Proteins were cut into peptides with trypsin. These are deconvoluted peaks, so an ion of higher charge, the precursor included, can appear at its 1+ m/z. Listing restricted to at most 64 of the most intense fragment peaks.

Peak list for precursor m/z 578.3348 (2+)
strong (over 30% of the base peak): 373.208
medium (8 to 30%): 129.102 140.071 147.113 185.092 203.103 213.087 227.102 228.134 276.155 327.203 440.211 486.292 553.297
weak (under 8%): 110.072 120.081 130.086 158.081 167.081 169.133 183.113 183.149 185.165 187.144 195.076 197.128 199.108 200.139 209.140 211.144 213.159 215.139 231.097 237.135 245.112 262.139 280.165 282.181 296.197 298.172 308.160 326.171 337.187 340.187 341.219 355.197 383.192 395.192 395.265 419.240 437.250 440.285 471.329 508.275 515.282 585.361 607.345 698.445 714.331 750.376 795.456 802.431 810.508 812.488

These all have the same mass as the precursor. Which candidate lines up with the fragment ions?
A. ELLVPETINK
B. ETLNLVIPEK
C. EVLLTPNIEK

(B)
Matches among the b and y ions: 1 for A, 8 for B and 2 for C.

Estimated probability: 0.99
Explained peaks: {"373.208": "y3", "227.102": "internal PE", "486.292": "y4", "228.134": "internal LN", "147.113": "y1", "213.087": "b2-H2O", "553.297": "b5-H2O", "129.102": "y1-H2O", "327.203": "internal NLV", "440.211": "b4-H2O", "203.103": "a2", "276.155": "y2", "199.108": "internal PE-CO", "130.086": "y1-NH3", "585.361": "y5", "231.097": "b2", "341.219": "internal LNL", "812.488": "y7", "200.139": "internal LN-CO", "183.149": "internal IP-CO", "698.445": "y6", "326.171": "b3-H2O", "355.197": "y3-H2O", "187.144": "internal TL-CO", "197.128": "internal TL-H2O", "440.285": "internal LNLV", "211.144": "internal IP", "213.159": "internal LV", "340.187": "internal IPE", "215.139": "internal TL", "185.165": "internal LV-CO", "795.456": "y7-NH3"}